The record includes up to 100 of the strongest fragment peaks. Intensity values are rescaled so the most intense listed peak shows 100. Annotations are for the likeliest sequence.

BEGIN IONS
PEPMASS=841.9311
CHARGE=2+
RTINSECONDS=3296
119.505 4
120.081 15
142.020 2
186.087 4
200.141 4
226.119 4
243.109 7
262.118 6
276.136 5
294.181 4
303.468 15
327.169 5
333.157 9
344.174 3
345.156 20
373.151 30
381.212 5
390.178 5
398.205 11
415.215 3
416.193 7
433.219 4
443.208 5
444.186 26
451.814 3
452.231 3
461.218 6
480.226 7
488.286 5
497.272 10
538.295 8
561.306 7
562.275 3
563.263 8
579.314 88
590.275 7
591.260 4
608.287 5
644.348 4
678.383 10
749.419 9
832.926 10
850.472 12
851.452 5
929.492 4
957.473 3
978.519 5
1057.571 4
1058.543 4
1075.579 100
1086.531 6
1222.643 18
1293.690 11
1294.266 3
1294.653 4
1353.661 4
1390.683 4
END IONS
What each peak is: immonium F (120.081), b2 (186.087), internal-PQ (226.119), b3 (243.109), internal-GGF (262.118), internal-GFA (276.136), y2 (294.181), internal-PQT (327.169), internal-GGFA (333.157), b4-NH3 (373.151), y3 (381.212), b4 (390.178), internal-PQTA (398.205), a5 (433.219), b5-H2O (443.208), b5-NH3 (444.186), b5 (461.218), internal-PQTAV (497.272), y10²⁺ (538.295), y5-H2O (561.306), y5 (579.314), b6-H2O (590.275), b6-NH3 (591.260), b6 (608.287), y6 (678.383), y7 (749.419), p-H2O²⁺ (832.926), y8 (850.472), y9 (978.519), y10-H2O (1057.571), y10-NH3 (1058.543), y10 (1075.579), b11-H2O (1086.531), y11 (1222.643), y12 (1293.690)
Rank 1: QGGFAFPQTAVPTSFK - firm
Molecular formula: C79H115N19O22
Share of listed intensity explained: 80%
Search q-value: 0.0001
Species: Drosophila melanogaster
Stretches of unproven order: Q1-G2, P12-T13, F15-K16

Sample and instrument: The biological material was derived from Drosophila melanogaster. Conditions of this sample: material: cultured cells; medium: Schneider's Drosophila medium; time: 48 h. Enzyme used for proteolysis: trypsin. For these measurements the instrument was Q Exactive HF and fragmentation was done by HCD.